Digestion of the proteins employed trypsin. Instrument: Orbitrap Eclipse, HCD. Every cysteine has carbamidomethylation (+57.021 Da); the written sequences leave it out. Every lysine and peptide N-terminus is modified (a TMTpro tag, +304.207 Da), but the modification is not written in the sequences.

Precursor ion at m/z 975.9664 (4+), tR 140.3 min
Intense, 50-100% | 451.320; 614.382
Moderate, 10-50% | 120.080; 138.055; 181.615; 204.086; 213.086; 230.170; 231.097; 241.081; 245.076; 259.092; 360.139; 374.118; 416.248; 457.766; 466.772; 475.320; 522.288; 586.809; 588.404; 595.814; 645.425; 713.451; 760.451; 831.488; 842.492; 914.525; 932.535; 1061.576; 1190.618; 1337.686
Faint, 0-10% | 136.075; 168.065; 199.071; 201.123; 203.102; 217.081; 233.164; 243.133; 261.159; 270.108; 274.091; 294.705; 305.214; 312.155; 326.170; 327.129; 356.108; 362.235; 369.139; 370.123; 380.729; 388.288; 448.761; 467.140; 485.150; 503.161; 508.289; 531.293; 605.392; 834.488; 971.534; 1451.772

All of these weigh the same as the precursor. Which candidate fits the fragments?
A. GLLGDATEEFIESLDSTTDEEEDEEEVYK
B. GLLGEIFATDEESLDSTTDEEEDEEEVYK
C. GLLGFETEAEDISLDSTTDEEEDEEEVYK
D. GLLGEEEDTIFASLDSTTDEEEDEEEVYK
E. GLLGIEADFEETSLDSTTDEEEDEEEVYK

A, peptide GLLGDATEEFIESLDSTTDEEEDEEEVYK.

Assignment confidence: almost certain, 99%
Identified fragments: 120.080 [imm. F]; 136.075 [imm. Y]; 199.071 [int(ES-H2O)]; 201.123 [int(SL)]; 203.102 [int(TT)]; 213.086 [int(TE-H2O)]; 217.081 [int(ES)]; 231.097 [int(TE)]; 233.164 [int(FI-CO)]; 241.081 [int(EE-H2O)]; 243.133 [int(IE)]; 245.076 [int(DE)]; 259.092 [int(EE)]; 261.159 [int(FI)]; 305.214 [whole tag]; 356.108 [int(DEE-H2O)]; 360.139 [int(TEE)]; 362.235 [b1]; 374.118 [int(DEE)]; 451.320 [y1]; 475.320 [b2]; 503.161 [int(DEEE)]; 588.404 [b3]; 614.382 [y2]; 645.425 [b4]; 713.451 [y3]; 760.451 [b5]; 831.488 [b6]; 842.492 [y4]; 914.525 [b7-H2O]; 932.535 [b7]; 971.534 [y5]; 1061.576 [b8]; 1190.618 [b9]; 1337.686 [b10]